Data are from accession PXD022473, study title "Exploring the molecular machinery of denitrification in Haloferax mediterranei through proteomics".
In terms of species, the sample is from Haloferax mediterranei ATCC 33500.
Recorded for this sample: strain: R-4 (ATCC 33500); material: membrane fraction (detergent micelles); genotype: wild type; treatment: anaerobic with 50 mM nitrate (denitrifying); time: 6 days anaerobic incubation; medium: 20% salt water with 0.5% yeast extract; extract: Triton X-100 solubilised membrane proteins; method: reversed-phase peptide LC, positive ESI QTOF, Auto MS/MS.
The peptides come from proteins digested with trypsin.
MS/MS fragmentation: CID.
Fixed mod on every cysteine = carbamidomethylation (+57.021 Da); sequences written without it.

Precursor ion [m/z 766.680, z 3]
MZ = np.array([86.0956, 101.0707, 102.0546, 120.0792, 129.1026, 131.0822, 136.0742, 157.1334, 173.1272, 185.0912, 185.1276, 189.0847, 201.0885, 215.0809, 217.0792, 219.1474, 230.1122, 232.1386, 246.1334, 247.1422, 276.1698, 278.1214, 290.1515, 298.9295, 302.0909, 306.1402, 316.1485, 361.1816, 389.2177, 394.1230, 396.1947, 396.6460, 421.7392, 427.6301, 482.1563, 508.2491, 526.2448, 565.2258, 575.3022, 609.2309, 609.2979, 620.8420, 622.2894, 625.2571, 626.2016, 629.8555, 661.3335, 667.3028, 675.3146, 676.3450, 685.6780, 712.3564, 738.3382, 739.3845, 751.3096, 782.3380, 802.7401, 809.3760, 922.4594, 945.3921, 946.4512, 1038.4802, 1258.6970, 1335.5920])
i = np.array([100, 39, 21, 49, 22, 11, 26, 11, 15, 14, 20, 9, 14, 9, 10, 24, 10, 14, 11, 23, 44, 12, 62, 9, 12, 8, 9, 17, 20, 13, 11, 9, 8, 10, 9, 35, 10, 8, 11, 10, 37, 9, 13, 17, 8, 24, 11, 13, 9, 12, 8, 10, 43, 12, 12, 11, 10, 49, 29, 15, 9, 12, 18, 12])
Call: AAFVDYDYSDTQIAETFEGR
Probability: 0.99
Molecular formula: C102H144N24O37
Monoisotopic mass: 2297.0124 Da
Bond coverage: 12 of 19
Precursor neutral mass: 2297.018 Da
Order not shown by the fragments: A1-F3, D5-Y6, S9-Q12, G19-R20
Peak labels: immonium L/I at 86.0956; immonium Q at 101.0707; immonium E at 102.0546; immonium F at 120.0792; immonium Y at 136.0742; int. IA-CO at 157.1334; int. IA at 185.1276; int. DT-CO at 189.0847; int. DT at 217.0792; int. FV-CO at 219.1474; int. TQ at 230.1122; y_2 at 232.1386; int. FV at 247.1422; b_3 at 290.1515; y_3 at 361.1816; b_4 at 389.2177; int. DYD at 394.1230; y_4 at 508.2491; y_5 at 609.2979; b_6 at 667.3028; y_6 at 738.3382; b_7 at 782.3380; y_7 at 809.3760; y_8 at 922.4594; b_8 at 945.3921